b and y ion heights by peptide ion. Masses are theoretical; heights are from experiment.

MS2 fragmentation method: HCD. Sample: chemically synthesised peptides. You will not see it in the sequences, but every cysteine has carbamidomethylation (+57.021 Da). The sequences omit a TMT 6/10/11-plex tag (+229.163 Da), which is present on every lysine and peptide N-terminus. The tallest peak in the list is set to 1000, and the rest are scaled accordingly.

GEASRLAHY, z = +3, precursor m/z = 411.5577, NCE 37
182.0812 / 210 (y1)
287.1917 / 50 (b1)
319.1401 / 100 (y2)
365.7059 / 1000 (b5^2)
390.1772 / 30 (y3)
416.2343 / 210 (b2)
422.2479 / 360 (b6^2)
457.7665 / 480 (b7^2)
487.2714 / 160 (b3)
526.2960 / 110 (b8^2)
574.3034 / 110 (b4)
659.3624 / 20 (y5)
730.4045 / 50 (b5)
746.3944 / 20 (y6)
817.4315 / 20 (y7)
843.4886 / 30 (b6)
914.5257 / 70 (b7)

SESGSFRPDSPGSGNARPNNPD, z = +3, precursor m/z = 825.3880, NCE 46
231.0975 / 1000 (y2)
317.2022 / 330 (b1)
345.1405 / 110 (y3)
446.2448 / 450 (b2)
490.7536 / 240 (b7^2)
533.2769 / 260 (b3)
539.2800 / 30 (b8^2)
556.2361 / 160 (y5)
590.2983 / 480 (b4)
596.7935 / 720 (b9^2)
640.3094 / 270 (b10^2)
677.3303 / 740 (b5)
712.3373 / 80 (y6)
717.3466 / 100 (b12^2)
760.8625 / 50 (b13^2)
783.3744 / 90 (y7)
789.3733 / 100 (b14^2)
824.3987 / 270 (b6)
846.3948 / 100 (b15^2)
881.9133 / 60 (b16^2)
897.4173 / 40 (y8)
954.4388 / 90 (y9)
1041.4708 / 40 (y10)
1098.4923 / 130 (y11)
1122.5332 / 30 (b20^2)
1192.5796 / 70 (b9)
1195.5450 / 210 (y12)
1282.5770 / 300 (y13)
1494.6567 / 90 (y15)

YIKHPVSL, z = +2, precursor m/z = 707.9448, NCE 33
219.1339 / 40 (y2)
318.2024 / 10 (y3)
393.2336 / 180 (b1)
415.2551 / 220 (y4)
500.8208 / 1000 (b4^2)
506.3176 / 120 (b2)
549.3472 / 210 (b5^2)
552.3140 / 70 (y5)
598.8814 / 900 (b6^2)
642.3975 / 200 (b7^2)
863.5755 / 170 (b3)
909.5719 / 80 (y6)
1000.6344 / 220 (b4)
1022.6560 / 60 (y7)

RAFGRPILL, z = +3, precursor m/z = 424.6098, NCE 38
132.1019 / 1000 (y1)
193.6393 / 812 (b1^2)
229.1579 / 125 (b2^2)
245.1860 / 562 (y2)
302.6920 / 125 (b3^2)
331.2028 / 250 (b4^2)
409.2534 / 250 (b5^2)
455.3228 / 62 (y4)
457.7797 / 1000 (b6^2)
514.3218 / 250 (b7^2)
661.3983 / 188 (b4)
668.4454 / 188 (y6)
815.5138 / 188 (y7)
886.5509 / 312 (y8)

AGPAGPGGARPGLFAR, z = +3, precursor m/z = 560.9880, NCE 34
120.0811 / 140 (imm(F))
175.1190 / 920 (y1)
246.1561 / 60 (y2)
301.2073 / 390 (b1)
330.6950 / 240 (y6^2)
358.2288 / 390 (b2)
393.2245 / 50 (y3)
408.7456 / 20 (y7^2)
444.2641 / 30 (y8^2)
455.2816 / 30 (b3)
472.7749 / 30 (y9^2)
501.2856 / 30 (y10^2)
506.3085 / 40 (y4)
511.2906 / 770 (b10^2)
526.3187 / 390 (b4)
549.8120 / 140 (y11^2)
563.3300 / 80 (y5)
578.3227 / 140 (y12^2)
583.3401 / 1000 (b5)
588.3278 / 80 (b12^2)
613.8412 / 20 (y13^2)
644.8698 / 350 (b13^2)
660.3828 / 850 (y6)
662.3677 / 290 (y14^2)
690.8784 / 630 (y15^2)
718.4040 / 420 (b14^2)
737.4144 / 80 (b7)
753.9225 / 590 (b15^2)
865.4730 / 50 (b9)

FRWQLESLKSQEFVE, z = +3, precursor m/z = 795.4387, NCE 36
148.0604 / 650 (y1)
247.1288 / 550 (y2)
267.1735 / 350 (b2^2)
360.2132 / 100 (b3^2)
377.2386 / 100 (b1)
394.1973 / 50 (y3)
424.2425 / 300 (b4^2)
480.7845 / 100 (b5^2)
533.3397 / 100 (b2)
545.3058 / 700 (b6^2)
588.8218 / 300 (b7^2)
645.3638 / 150 (b8^2)
719.4191 / 100 (b3)
823.9928 / 350 (b9^2)
847.4776 / 50 (b4)
867.5088 / 150 (b10^2)
931.5381 / 350 (b11^2)
960.5617 / 50 (b5)
996.0594 / 1000 (b12^2)
1004.5387 / 50 (y14^2)
1069.5936 / 350 (b13^2)
1089.6042 / 100 (b6)
1095.5884 / 100 (y7)
1289.7203 / 50 (b8)
1295.7045 / 50 (y9)

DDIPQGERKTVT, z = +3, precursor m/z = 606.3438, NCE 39
120.0655 / 40 (y1)
219.1339 / 10 (y2)
345.1971 / 180 (b1)
417.2740 / 90 (y5^2)
460.2241 / 1000 (b2)
510.3060 / 30 (y7^2)
570.7960 / 40 (b8^2)
573.3082 / 550 (b3)
622.8616 / 160 (y9^2)
677.4395 / 30 (y4)
679.4037 / 240 (y10^2)
736.9172 / 60 (y11^2)
798.4195 / 30 (b5)
799.9487 / 40 (b10^2)
984.4836 / 20 (b7)
1244.7161 / 20 (y9)

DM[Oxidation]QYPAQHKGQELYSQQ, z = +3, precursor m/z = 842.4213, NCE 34
147.0764 / 1000 (y1)
275.1350 / 224 (y2)
345.1971 / 684 (b1)
362.1670 / 197 (y3)
492.2325 / 211 (b2)
620.2911 / 697 (b3)
783.3544 / 776 (b4)
787.4135 / 184 (b9^2)
787.9099 / 158 (y11^2)
815.9243 / 92 (b10^2)
879.9535 / 105 (b11^2)
944.4748 / 158 (b12^2)
951.4443 / 171 (b6)
952.4371 / 145 (y8)
1001.0168 / 92 (b13^2)
1079.5029 / 263 (b7)
1309.6949 / 79 (y9)